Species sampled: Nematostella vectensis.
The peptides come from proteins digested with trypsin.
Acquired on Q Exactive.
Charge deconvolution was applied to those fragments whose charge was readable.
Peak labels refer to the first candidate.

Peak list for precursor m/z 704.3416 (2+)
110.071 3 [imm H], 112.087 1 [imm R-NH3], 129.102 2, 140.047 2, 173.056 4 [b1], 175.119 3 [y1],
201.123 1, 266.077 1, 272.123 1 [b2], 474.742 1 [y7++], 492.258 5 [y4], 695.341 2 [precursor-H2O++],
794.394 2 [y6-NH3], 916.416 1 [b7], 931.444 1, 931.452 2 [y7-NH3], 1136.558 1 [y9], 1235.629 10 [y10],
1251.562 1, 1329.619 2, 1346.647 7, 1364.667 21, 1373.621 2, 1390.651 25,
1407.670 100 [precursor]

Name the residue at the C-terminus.
The residue is arginine (R).

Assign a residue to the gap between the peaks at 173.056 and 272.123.
Peak-to-peak difference 99.067; matches valine (V), residue mass 99.068.

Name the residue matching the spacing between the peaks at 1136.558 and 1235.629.
The residue matching the gap of 99.071 is valine (V), residue mass 99.068.

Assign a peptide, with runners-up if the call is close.
(carb)-EVSTHYRPYGR - 90%

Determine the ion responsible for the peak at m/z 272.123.
The ion observed at m/z 272.123 is b2. It represents the first 2 residues (EV), charge 1+.

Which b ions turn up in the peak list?
b1, b2 and b7.

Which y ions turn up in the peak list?
y1, y4, y7, y9 and y10.

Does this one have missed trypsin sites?
No missed cleavages.